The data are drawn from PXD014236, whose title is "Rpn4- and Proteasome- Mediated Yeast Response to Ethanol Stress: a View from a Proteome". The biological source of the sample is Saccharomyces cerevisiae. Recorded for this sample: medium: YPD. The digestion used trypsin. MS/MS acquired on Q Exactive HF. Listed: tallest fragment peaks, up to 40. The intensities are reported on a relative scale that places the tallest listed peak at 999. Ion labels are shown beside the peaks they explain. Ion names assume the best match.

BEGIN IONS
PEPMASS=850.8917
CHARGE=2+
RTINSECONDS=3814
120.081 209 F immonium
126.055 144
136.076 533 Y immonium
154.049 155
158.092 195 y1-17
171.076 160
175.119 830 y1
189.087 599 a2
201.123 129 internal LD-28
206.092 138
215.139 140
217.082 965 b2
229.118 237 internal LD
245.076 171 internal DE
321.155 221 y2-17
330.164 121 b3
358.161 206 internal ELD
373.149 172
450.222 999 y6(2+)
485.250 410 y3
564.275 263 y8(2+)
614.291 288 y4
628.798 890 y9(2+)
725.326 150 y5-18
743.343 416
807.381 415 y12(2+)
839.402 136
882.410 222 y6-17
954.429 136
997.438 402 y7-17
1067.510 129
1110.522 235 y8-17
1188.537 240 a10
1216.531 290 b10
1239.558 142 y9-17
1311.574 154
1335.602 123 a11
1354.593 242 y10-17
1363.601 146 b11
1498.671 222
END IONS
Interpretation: SELDELDREEFYR
How sure: 99%
Next best: none
Modified residues: none; Chemical formula: C73H109N19O28; Precursor error: -0.1 ppm; Bond coverage: 10 of 12; Order not fixed by the main ion series: L6-D7, R8-E9